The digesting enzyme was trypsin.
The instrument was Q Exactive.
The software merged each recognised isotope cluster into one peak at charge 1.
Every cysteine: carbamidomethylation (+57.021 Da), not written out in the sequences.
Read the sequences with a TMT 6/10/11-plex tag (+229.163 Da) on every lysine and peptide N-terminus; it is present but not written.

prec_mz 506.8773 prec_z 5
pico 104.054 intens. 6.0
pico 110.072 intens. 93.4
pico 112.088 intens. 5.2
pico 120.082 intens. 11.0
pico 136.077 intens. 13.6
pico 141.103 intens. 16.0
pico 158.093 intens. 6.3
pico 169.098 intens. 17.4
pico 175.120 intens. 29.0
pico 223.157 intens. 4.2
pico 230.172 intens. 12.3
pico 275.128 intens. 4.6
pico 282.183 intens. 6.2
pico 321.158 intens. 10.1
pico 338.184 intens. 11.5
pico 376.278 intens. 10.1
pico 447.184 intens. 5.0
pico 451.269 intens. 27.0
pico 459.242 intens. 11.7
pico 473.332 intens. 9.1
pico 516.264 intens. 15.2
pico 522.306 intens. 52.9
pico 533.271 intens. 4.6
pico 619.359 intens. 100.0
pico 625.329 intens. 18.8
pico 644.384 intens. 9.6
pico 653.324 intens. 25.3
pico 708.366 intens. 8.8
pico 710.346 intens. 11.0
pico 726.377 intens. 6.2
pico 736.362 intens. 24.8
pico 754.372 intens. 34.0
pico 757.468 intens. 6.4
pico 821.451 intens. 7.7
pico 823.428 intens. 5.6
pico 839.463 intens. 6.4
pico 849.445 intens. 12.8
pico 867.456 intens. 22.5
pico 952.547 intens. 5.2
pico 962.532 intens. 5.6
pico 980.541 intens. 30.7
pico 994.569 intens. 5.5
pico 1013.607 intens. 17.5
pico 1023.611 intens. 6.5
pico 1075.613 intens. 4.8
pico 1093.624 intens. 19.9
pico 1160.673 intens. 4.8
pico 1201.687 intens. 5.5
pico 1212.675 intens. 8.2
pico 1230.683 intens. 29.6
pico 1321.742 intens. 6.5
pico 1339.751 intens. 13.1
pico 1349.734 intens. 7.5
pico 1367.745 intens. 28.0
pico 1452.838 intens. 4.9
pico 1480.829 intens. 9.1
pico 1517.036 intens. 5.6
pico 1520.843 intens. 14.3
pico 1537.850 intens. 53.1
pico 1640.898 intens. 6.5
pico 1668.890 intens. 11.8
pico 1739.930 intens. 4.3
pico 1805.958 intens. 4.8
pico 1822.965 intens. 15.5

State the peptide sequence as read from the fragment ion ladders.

Precursor m/z = 506.8773, charge = 5+, neutral mass = 2529.350 Da.

y ladder (C-terminus first), start = water + proton (19.018):
y1 175.120: +156.102 = R
y2 338.184: +163.064 = Y
y3 451.269: +113.085 = L/I
y4 522.306: +71.037 = A
y5 619.359: +97.053 = P
Last y -> MH+ (whole peptide): 1911.00 = a gap, not read here

The b-ion series, read from the N-terminus, with a start of 1.007 (one proton):
b2 459.242: +458.235 = tentatively D + N, after taking off the terminal +229.16, order unknown
b3 516.264: +57.022 = G
b4 653.324: +137.060 = H
b5 754.372: +101.048 = T
b6 867.456: +113.084 = L/I
b7 980.541: +113.085 = L/I
b8 1093.624: +113.083 = L/I
b9 1230.683: +137.059 = H
b10 1367.745: +137.062 = H
b11 1480.829: +113.084 = L/I
b12 1537.850: +57.021 = G
b13 1668.890: +131.040 = M
b14 1739.930: +71.040 = A

Joining the ladders at b 1739.930 and y 619.359: 172.08 = tentatively A + T, order unknown

That gives [gap 458.235]GHTLLLHHLGMA[gap 172.08]PALYR; these steps do not settle the rest. L stands for leucine or isoleucine, which have the same mass.

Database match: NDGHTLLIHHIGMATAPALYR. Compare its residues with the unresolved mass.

458.235: (tmt)-ND, 458.233 by calculation
172.08: TA, 172.085 by calculation
The peptide's calculated mass is 2529.348 Da.

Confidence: 99%
Peak labels: y1 (175.120), y2 (338.184), y3 (451.269), y4 (522.306), y5 (619.359), b2 (459.242), b3 (516.264), b4 (653.324), b5 (754.372), b6 (867.456), b7 (980.541), b8 (1093.624), b9 (1230.683), b10 (1367.745), b11 (1480.829), b12 (1537.850), b13 (1668.890), b14 (1739.930), y1-NH3 (158.093), y2-NH3 (321.158), b5-H2O (736.362), b6-H2O (849.445), b7-H2O (962.532), b8-H2O (1075.613), b9-H2O (1212.675), b10-H2O (1349.734), b15-H2O (1822.965), a4 (625.329), a5 (726.377), a6 (839.463), a7 (952.547), a10 (1339.751), a11 (1452.838), a13 (1640.898), internal-AP-CO (141.103), internal-AP (169.098), internal-HH (275.128), internal-PAL (282.183), imm(M) (104.054), imm(H) (110.072), imm(R-NH3) (112.088), imm(Y) (136.077), whole tag (230.172)